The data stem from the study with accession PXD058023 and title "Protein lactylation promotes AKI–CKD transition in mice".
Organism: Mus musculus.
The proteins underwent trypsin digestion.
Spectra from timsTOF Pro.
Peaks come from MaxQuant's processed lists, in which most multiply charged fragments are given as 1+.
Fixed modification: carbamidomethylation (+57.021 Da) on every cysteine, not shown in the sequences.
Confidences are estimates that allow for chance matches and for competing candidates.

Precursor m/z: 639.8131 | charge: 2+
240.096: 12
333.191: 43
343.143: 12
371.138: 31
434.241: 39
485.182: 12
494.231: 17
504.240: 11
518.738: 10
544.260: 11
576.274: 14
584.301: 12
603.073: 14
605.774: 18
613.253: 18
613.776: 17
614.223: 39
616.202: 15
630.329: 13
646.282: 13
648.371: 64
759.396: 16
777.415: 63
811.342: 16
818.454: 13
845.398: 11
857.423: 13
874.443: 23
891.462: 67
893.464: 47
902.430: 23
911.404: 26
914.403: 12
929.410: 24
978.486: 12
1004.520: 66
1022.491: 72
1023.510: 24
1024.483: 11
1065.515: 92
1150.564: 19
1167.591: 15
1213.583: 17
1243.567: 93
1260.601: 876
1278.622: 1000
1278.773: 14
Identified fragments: y2+ 333.19 | y3+ 434.24 | y4+ 648.37 | y5+ 777.42 | y6+ 891.46 | y7+ 1022.49 | y8+ 1150.56 | b6+ 845.40 | y5-H2O+ 759.40 | y6-NH3+ 874.44 | b2-NH3+ 240.10 | b3-NH3+ 371.14 | b4-NH3+ 485.18 | b5-NH3+ 614.22 | b7-NH3+ 929.41 | parent+ 1278.62
Best candidate: QQMNEK(+86.04)TWK (0.90)
PTMs: hydroxyisobutyrylation on K6
Formula: C55H87N15O18S
Monoisotopic mass: 1277.6074 Da
Mass error: +3.3 ppm
Bond coverage: 7 of 8
Taxon: Mus musculus